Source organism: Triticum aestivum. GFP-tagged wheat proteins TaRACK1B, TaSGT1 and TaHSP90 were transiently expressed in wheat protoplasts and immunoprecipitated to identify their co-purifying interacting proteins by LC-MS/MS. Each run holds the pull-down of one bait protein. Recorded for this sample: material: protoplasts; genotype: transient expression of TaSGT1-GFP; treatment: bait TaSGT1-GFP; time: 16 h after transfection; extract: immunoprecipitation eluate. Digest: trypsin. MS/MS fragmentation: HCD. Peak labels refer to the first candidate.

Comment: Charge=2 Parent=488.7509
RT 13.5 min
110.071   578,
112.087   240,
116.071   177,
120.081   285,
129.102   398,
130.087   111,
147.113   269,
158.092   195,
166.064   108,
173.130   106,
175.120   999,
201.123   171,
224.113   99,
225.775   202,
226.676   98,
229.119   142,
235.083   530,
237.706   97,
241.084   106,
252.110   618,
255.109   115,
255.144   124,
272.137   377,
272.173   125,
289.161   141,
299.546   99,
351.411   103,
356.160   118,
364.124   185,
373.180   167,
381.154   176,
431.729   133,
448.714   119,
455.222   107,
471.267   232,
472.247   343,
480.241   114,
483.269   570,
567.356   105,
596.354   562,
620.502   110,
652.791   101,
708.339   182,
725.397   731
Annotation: imm H 110.07, imm R-17 112.09, y1-17 158.09, y1 175.12, a2 224.11, b2-17 235.08, b2 252.11, y2-17 255.14, y2 272.17, b3-17 364.12, b3 381.15, y7(2+) 431.73, precursor-17(2+) 480.24, y4 483.27, y5 596.35, y6 725.40
First choice: NHELPNPR
Certainty: 99%
Modifications: none | Formula: C41H65N15O13 | Calculated monoisotopic mass: 975.4886 Da | Backbone bonds with an ion: 6 of 7 | Measured neutral mass: 975.487 Da